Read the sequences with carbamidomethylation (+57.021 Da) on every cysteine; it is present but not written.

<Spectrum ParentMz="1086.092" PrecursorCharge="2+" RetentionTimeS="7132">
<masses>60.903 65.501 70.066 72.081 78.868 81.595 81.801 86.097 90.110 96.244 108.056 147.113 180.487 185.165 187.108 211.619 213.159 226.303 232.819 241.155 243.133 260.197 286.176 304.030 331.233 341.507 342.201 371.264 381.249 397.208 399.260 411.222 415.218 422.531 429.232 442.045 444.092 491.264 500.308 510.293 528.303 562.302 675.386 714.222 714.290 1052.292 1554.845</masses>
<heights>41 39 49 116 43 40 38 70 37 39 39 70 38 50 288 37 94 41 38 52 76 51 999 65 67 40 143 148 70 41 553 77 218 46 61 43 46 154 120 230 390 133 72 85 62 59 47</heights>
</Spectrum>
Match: SVVIEPTSGNTGIGLALACALK
How sure: fairly high, 90%
Not ruled out: none close
Modifications: only the fixed ones
Elemental formula: C94H163N25O31S
Calculated monoisotopic mass: 2170.1668 Da
Cleavages seen: 10 of 21
Order taken from the database: S1-V2, P6-A16
Identified fragments:
147.113  y1+ +K
260.197  y2+ +L
331.233  y3+ +A
491.264  y4+ +C
562.302  y5+ +A
675.386  y6+ +L
187.108  b2+ +SV
286.176  b3+ +V
399.260  b4+ +I
528.303  b5+ +E
381.249  b4-H2O+
510.293  b5-H2O+
371.264  a4+
500.308  a5+
185.165  internal VI-CO
213.159  internal VI
243.133  internal IE
342.201  internal VIE
70.066  imm. P
72.081  imm. V
86.097  imm. L/I

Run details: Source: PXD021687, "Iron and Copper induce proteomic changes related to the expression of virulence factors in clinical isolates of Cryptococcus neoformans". Derived from Cryptococcus neoformans VNI. Sample conditions: strain: clinical isolate 2807 (VNI); material: cytoplasmic protein extract of yeast cells; medium: minimal medium. Protein digestion was performed with trypsin. Data were collected on Q Exactive HF.